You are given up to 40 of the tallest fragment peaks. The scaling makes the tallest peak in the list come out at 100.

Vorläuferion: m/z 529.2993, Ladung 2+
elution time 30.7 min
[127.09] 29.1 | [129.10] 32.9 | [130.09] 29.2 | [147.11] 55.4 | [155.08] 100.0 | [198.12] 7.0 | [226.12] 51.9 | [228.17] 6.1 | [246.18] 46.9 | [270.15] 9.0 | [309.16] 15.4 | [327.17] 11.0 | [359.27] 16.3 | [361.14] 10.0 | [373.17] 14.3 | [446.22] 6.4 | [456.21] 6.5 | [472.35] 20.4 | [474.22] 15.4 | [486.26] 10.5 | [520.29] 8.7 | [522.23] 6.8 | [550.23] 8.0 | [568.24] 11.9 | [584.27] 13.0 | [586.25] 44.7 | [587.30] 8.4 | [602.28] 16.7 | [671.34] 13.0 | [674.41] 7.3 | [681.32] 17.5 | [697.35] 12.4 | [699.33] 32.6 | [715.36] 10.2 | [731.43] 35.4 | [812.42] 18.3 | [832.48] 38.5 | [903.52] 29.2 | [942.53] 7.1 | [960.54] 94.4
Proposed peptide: QDQVDLIVK
How sure: 99%
Mods: none
Chemical formula: C46H80N12O16
Precursor error: +2.4 ppm
Explained intensity: 38%
Backbone bonds with an ion: 4 of 8
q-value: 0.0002
Precursor neutral mass: 1056.584 Da
Cleavage: one end was not made by the enzyme
Residues the ladder does not order: Q1-D5
Explained peaks: 129.10 (y1-H2O), 130.09 (y1-NH3), 147.11 (y1), 228.17 (y2-H2O), 246.18 (y2), 359.27 (y3), 472.35 (y4), 520.29 (precursor-H2O²⁺), 568.24 (b5-H2O), 586.25 (b5), 671.34 (a6), 681.32 (b6-H2O), 699.33 (b6), 812.42 (b7)

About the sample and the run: Digested with trypsin. Spectra were acquired by HCD fragmentation.